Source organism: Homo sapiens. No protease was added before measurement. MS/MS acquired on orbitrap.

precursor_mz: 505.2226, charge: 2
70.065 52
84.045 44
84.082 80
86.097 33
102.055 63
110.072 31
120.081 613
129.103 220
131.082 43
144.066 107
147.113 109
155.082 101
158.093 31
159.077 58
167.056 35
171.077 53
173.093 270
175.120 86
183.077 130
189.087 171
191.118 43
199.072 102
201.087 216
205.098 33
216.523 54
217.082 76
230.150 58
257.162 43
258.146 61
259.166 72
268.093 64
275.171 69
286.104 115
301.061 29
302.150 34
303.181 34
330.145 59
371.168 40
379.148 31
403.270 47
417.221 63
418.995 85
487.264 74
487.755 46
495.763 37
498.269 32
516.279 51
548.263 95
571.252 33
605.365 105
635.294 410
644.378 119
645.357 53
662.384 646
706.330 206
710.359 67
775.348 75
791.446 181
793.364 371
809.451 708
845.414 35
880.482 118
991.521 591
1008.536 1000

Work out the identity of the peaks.
  635.294 y5
  793.364 y7
  706.330 y6
  189.087 a2
  286.104 b3-H2O
  199.072 b2-H2O
  548.263 y4
  175.120 y1
  217.082 b2
  775.348 y7-H2O
  417.221 y3
  84.045 imm. Q-NH3
  303.181 y2
  158.093 y1-NH3

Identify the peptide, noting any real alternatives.
DTSASMNQR (very strong)
Apparently also in the isolation window: EAFGTTKQK (2+, m/z 505.27): y1 147.113, b2 201.087, y2 275.171, y3 403.270, y5 605.365, y6 662.384, y7 809.451